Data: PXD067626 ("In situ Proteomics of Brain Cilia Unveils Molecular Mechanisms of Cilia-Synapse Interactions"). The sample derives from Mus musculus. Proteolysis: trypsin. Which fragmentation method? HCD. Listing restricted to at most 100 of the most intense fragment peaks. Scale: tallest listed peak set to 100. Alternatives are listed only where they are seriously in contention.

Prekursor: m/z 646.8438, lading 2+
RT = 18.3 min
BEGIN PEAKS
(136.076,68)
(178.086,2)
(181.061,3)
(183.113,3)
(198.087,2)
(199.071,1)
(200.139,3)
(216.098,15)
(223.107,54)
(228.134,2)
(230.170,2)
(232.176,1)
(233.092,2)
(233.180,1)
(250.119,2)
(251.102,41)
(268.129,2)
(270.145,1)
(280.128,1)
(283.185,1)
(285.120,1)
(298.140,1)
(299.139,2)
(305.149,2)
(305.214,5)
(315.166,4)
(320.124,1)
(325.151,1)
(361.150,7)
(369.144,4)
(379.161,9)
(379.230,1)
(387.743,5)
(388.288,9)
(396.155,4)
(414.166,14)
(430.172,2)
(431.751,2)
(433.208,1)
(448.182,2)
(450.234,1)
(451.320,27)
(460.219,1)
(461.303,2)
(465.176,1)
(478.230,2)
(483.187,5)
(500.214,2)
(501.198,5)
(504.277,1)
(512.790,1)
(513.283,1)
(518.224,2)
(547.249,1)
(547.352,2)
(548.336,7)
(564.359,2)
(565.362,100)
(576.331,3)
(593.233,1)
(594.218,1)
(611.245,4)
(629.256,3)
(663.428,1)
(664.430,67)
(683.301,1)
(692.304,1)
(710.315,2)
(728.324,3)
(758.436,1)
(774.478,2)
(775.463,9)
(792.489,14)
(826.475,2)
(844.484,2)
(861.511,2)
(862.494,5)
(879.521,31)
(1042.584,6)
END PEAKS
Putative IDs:
1. SYYSQVNK(tmtpro) [99%]
Theoretical neutral mass: 1291.6733 Da
Mass error: -0.2 ppm
Cleavages seen: 6 of 7
Protein match: Protein SCAI (Scai, Q8C8N2)
Precursor neutral mass: 1291.673 Da
Residues the ladder does not order: S1-Y2
Labelled peaks:
- y2, 565.36
- imm(Y), 136.08
- y3, 664.43
- a2, 223.11
- b2, 251.10
- y5, 879.52
- y1, 451.32
- internal-SQ, 216.10
- y4, 792.49
- b3, 414.17
- y4-NH3, 775.46
- internal-YSQ, 379.16
- y2-NH3, 548.34
- internal-YSQ-H2O, 361.15
- y6, 1042.58
- tag ion, 305.21
- b4, 501.20
- y5-NH3, 862.49
- b4-H2O, 483.19
- b5-H2O, 611.25
- b3-H2O, 396.16
- internal-SQV, 315.17
- b6, 728.32
- b5, 629.26
- internal-QV-CO, 200.14
- y5-H2O, 861.51
- y4-H2O, 774.48
- b2-H2O, 233.09
- internal-YSQV, 478.23
- internal-SQ-H2O, 198.09
- b6-H2O, 710.32
- internal-QV, 228.13
- y2-H2O, 547.35
- y5-NH3²⁺, 431.75
- y6-H2O²⁺, 512.79
- y6-NH3²⁺, 513.28